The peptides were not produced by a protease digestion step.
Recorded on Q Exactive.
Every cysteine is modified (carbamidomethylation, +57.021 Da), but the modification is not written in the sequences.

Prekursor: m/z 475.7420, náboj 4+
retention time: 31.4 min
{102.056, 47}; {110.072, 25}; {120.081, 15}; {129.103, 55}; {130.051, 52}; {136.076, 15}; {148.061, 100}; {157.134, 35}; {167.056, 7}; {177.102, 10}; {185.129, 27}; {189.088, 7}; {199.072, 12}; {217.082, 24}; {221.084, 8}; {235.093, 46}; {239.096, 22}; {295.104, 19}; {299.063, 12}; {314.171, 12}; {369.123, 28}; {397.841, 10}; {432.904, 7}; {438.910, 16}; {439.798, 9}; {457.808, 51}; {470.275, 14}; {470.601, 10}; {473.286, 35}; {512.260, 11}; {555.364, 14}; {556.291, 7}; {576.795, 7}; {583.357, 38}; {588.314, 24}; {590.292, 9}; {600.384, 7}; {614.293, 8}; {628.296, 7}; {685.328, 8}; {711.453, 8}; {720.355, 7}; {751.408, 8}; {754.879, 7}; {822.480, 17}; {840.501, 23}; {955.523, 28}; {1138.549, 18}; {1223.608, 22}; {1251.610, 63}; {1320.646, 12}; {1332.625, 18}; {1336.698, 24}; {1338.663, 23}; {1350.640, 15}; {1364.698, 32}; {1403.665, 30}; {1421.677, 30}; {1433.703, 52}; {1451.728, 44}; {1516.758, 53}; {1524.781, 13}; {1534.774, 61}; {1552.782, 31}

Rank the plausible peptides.
LAEYHAKATEHLSTLSE 99%

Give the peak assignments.
148.061 is y1; 235.093 is y2; 185.129 is b2; 314.171 is b3; 614.293 is b5; 685.328 is b6; 1251.610 is b11; 1364.698 is b12; 1451.728 is b13; 1552.782 is b14; 130.051 is y1-H2O; 217.082 is y2-H2O; 1433.703 is b13-H2O; 1534.774 is b14-H2O; 157.134 is a2; 1336.698 is a12; 1524.781 is a14; 189.088 is internal-ST; 102.056 is imm(E); 110.072 is imm(H); 136.076 is imm(Y)

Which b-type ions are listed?
b2, b3, b5, b6, b11, b12, b13 and b14.

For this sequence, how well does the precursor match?
A theoretical m/z of 475.7416 puts the error at +0.8 ppm.

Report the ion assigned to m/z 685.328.
The annotation at m/z 685.328 is b6, which stands for the first 6 residues (LAEYHA), charge 1+.